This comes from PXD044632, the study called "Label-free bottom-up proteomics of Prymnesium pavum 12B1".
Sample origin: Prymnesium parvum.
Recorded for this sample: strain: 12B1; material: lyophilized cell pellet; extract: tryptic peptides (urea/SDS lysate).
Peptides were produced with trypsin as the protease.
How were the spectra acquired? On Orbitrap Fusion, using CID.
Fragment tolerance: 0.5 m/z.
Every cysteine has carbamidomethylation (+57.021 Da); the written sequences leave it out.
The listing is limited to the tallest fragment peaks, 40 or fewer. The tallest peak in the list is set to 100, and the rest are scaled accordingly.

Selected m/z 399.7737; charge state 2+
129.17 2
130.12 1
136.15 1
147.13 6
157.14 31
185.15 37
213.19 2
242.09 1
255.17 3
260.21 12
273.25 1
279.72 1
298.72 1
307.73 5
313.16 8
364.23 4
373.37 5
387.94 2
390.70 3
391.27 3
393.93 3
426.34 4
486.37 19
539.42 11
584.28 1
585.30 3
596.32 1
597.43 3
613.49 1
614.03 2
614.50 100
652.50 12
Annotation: 147.13 (y1) | 260.21 (y2) | 373.37 (y3) | 486.37 (y4) | 614.50 (y5) | 307.73 (y5++) | 364.23 (y6++) | 185.15 (b2) | 313.16 (b3) | 426.34 (b4) | 539.42 (b5) | 652.50 (b6) | 129.17 (y1-H2O) | 597.43 (y5-NH3) | 157.14 (a2) | 390.70 (precursor-H2O++)
Ranked matches: {"AIQIIIK": "fair, 65%", "ALQLLLK": "speculative, 35%"}